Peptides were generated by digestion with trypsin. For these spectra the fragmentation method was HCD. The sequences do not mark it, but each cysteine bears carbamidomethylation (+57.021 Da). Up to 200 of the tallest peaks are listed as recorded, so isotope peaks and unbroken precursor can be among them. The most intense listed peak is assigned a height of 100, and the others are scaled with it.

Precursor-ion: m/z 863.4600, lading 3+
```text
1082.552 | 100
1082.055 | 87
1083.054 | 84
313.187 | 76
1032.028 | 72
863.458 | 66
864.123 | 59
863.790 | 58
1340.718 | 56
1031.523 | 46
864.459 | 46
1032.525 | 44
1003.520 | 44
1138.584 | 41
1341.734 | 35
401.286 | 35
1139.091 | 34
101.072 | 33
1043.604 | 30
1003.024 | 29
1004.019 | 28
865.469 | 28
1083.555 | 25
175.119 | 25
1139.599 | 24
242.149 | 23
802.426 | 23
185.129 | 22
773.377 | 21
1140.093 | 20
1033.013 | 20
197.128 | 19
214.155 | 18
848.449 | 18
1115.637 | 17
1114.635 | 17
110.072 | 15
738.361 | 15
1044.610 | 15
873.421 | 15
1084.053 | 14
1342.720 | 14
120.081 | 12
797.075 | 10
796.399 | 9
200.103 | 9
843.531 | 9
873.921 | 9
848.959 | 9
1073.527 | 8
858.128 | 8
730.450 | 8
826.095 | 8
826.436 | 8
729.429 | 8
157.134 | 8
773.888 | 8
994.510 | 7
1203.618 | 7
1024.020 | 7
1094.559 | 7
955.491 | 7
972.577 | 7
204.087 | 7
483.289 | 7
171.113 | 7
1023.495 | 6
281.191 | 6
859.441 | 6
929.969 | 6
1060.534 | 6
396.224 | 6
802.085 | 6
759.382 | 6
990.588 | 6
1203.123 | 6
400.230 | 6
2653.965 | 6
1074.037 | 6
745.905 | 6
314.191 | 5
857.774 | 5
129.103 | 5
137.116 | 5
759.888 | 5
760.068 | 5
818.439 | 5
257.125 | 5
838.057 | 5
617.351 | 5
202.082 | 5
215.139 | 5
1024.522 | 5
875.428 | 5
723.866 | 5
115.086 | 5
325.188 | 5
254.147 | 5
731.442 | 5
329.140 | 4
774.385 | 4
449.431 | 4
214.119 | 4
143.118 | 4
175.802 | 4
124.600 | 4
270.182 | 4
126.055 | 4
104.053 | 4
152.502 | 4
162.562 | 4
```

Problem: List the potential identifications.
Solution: IAQITGPPDRCQHAAEIITDLLR, 0.99

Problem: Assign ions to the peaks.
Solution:
101.072 → Q immonium
110.072 → H immonium
157.134 → a2
175.119 → y1
185.129 → b2
197.128 → int(IT-H2O)
200.103 → int(AQ)
214.155 → int(QI-CO)
215.139 → int(IT)
242.149 → int(QI)
313.187 → b3
314.191 → b3 M+1
401.286 → y3
617.351 → y5
730.450 → y6
773.377 → b14^2
802.085 → y21^3
843.531 → y7
848.449 → y14^2
857.774 → prec-NH3^3
863.458 → prec^3
863.790 → prec^3 M+1
864.123 → prec^3 M+2
864.459 → prec^3 M+3
873.421 → b16^2
873.921 → b16^2 M+1
929.969 → b17^2
972.577 → y8
994.510 → y17-NH3^2
1003.024 → y17^2
1003.520 → y17^2 M+1
1004.019 → y17^2 M+2
1031.523 → y18^2
1032.028 → y18^2 M+1
1032.525 → y18^2 M+2
1043.604 → y9
1044.610 → y9 M+1
1073.527 → y19-NH3^2
1074.037 → y19-NH3^2 M+1
1082.055 → y19^2
1082.552 → y19^2 M+1
1083.054 → y19^2 M+2
1083.555 → y19^2 M+3
1094.559 → b20^2
1114.635 → y10
1115.637 → y10 M+1
1138.584 → y20^2
1139.091 → y20^2 M+1
1139.599 → y20^2 M+2
1140.093 → y20^2 M+3